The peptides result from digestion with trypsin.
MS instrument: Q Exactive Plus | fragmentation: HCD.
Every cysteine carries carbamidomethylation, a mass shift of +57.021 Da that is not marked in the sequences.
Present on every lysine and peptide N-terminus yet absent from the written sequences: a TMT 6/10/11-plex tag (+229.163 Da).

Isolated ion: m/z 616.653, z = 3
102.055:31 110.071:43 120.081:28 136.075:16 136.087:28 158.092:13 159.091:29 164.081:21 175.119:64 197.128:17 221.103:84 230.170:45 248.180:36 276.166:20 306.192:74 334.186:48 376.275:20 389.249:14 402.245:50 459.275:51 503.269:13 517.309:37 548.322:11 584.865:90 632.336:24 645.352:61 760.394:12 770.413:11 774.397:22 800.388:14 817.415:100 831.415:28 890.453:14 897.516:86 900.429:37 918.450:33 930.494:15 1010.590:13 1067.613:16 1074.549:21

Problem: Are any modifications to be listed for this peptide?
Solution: Modifications to report: none.

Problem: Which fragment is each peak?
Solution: 102.055 (imm E), 158.092 (y1-NH3), 159.091 (imm W), 175.119 (y1), 230.170 (tag ion), 276.166 (y2), 389.249 (y3), 459.275 (b3), 517.309 (y4), 632.336 (y5), 645.352 (b4), 760.394 (y6), 774.397 (b5), 800.388 (y7-NH3), 817.415 (y7), 831.415 (b6), 890.453 (a7), 918.450 (b7), 930.494 (y8), 1074.549 (y10)

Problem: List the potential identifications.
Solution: AGTWEGSLGQDQLTR 0.99

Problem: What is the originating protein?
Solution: DUF2384 domain-containing protein (D0Y83_01735, A0A5P6N857), residues 65 to 79.

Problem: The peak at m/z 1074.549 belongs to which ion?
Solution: The signal at m/z 1074.549 corresponds to y10, namely the last 10 residues (GSLGQDQLTR), charge 1+.

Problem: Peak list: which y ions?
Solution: y1, y2, y3, y4, y5, y6, y7, y8 and y10.